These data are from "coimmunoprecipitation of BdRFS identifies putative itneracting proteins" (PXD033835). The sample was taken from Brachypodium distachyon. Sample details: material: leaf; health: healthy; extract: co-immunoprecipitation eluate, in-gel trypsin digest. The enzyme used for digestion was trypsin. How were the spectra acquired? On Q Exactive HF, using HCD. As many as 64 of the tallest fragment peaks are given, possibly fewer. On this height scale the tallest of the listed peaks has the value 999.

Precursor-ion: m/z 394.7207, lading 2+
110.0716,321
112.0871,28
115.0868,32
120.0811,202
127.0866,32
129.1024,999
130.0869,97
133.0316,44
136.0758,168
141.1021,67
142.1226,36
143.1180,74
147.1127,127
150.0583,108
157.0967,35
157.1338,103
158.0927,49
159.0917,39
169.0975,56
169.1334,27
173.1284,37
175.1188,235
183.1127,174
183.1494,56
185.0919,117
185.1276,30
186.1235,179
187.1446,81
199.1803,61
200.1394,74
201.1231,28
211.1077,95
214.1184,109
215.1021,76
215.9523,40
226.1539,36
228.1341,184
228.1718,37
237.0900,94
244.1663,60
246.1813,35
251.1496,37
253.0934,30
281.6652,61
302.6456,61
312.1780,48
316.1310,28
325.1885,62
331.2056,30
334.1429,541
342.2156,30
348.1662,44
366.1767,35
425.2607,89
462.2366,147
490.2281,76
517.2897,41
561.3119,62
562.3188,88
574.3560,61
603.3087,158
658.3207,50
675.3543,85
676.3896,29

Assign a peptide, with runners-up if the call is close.
1. LNVKPSM (99%)

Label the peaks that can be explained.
[(334.1429, "y3"), (228.1341, "b2"), (462.2366, "y4"), (150.0583, "y1"), (211.1077, "b2-NH3"), (237.0900, "y2"), (675.3543, "y6"), (200.1394, "a2"), (561.3119, "y5"), (658.3207, "y6-NH3"), (342.2156, "NVK internal"), (316.1310, "y3-H2O")]